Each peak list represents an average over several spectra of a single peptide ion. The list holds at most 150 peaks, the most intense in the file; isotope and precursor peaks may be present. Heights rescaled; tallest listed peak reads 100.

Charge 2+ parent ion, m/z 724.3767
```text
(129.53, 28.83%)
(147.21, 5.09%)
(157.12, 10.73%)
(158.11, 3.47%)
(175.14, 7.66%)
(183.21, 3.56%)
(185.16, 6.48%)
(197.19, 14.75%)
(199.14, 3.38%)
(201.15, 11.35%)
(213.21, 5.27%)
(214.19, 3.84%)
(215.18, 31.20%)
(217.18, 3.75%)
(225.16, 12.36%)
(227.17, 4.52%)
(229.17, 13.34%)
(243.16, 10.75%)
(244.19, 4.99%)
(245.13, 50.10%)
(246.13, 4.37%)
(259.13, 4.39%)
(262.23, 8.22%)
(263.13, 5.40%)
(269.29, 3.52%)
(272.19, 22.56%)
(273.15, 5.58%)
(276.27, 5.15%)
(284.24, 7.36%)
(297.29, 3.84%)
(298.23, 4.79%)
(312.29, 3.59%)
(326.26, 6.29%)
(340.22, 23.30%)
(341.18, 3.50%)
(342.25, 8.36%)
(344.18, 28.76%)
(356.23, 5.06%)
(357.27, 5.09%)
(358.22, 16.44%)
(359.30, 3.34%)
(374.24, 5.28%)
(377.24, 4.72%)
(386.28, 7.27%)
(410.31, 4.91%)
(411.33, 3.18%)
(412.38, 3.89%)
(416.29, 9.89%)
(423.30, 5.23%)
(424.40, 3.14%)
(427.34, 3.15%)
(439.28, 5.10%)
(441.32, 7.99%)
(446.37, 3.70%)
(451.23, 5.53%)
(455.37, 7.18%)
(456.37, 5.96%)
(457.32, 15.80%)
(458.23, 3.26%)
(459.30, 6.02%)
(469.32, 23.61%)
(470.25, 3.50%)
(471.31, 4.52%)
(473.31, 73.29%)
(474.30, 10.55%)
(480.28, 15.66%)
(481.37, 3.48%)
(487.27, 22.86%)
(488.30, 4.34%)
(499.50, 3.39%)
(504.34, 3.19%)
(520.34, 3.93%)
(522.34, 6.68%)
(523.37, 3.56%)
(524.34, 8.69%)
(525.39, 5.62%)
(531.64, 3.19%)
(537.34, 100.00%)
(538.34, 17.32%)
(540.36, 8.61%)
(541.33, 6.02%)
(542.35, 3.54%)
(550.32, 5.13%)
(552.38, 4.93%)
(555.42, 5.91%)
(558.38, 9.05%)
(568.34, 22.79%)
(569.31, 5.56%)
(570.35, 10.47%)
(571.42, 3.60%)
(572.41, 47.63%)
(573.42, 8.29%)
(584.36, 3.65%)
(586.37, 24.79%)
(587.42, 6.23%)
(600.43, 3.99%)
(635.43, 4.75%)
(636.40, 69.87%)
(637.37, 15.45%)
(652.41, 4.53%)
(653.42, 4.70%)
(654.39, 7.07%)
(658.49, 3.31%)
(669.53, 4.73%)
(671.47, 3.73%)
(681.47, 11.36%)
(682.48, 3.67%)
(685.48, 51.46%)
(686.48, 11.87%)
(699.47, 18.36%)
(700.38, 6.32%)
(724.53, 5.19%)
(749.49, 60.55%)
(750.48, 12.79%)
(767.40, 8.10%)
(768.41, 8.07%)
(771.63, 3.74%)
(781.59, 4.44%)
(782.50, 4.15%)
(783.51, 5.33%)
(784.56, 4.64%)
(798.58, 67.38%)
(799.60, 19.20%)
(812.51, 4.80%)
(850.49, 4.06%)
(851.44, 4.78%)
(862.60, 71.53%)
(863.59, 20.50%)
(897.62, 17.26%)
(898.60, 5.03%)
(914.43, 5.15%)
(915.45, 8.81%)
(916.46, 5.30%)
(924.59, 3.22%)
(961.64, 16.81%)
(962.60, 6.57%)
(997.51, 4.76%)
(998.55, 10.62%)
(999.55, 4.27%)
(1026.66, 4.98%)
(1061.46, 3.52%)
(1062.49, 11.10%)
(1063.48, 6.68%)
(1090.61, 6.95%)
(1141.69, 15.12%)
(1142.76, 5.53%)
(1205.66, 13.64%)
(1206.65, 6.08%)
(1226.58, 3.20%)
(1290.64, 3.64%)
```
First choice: EIDEVLLVGGM[Oxidation]TR [0.99]
PTMs: oxidation on M11 | Calculated mass: 1446.7388 Da | Matched intensity: 43% | Cleavages seen: 11 of 12 | Residues whose order the peaks leave open: E1-I2
Fragment assignments:
175.14  y1 +R
276.27  y2 +T
423.30  y3 +M[Oxidation]
480.28  y4 +G
537.34  y5 +G
636.40  y6 +V
749.49  y7 +L
862.60  y8 +L
961.64  y9 +V
1090.61  y10 +E
1205.66  y11 +D
243.16  b2 +EI
358.22  b3 +D
487.27  b4 +E
586.37  b5 +V
699.47  b6 +L
812.51  b7 +L
157.12  y1-H2O
520.34  y5-NH3
225.16  b2-H2O
340.22  b3-H2O
469.32  b4-H2O
568.34  b5-H2O
681.47  b6-H2O
215.18  a2
459.30  a4
558.38  a5
359.30  b3 M+1
470.25  b4-H2O M+1
488.30  b4 M+1
538.34  y5 M+1
569.31  b5-H2O M+1
587.42  b5 M+1
637.37  y6 M+1
682.48  b6-H2O M+1
700.38  b6 M+1
750.48  y7 M+1
863.59  y8 M+1
962.60  y9 M+1
1206.65  y11 M+1

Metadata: The sample was taken from Zea mays. For these spectra the fragmentation method was HCD. Fragments were measured at unit resolution, so match them within 0.5 m/z.